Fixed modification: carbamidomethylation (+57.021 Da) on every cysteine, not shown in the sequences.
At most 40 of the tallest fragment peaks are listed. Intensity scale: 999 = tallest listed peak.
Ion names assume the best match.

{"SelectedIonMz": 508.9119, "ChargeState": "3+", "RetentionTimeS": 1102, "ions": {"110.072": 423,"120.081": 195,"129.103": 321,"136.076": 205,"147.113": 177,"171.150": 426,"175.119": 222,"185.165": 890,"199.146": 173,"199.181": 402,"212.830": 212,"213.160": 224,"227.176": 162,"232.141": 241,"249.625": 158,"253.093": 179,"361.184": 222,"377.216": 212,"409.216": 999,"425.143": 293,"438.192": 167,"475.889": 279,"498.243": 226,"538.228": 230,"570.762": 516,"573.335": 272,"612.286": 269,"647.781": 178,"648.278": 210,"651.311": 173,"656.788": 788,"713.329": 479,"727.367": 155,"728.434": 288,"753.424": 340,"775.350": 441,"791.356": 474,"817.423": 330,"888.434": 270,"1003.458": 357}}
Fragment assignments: {"175.12": "y1 +R", "232.14": "y2 +G", "361.18": "y3 +E", "498.24": "y4 +H", "249.63": "y4++", "612.29": "y5 +N", "775.35": "y6 +Y", "888.43": "y7 +I", "1003.46": "y8 +D", "570.76": "y9++ +H", "656.79": "y11++ +GD", "438.19": "y11+++", "713.33": "y12++ +L", "475.89": "y12+++", "213.16": "b2 +VL", "647.78": "y11-H2O++", "648.28": "y11-NH3++", "185.17": "a2", "253.09": "int DH", "425.14": "int GDHD", "110.07": "imm. H", "136.08": "imm. Y"}
Best hit: VLGDHDIYNHEGR
Reliability: firm
Mods: none
Chemical formula: C65H97N21O22
Theoretical neutral mass: 1523.7117 Da
Error: +1.4 ppm
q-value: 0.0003
Species: Danio rerio

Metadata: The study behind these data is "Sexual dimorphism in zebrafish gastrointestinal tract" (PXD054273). Sample origin: Danio rerio. Protein cleavage by trypsin. Mass spectrometer: Q Exactive HF. Fragmentation method: HCD.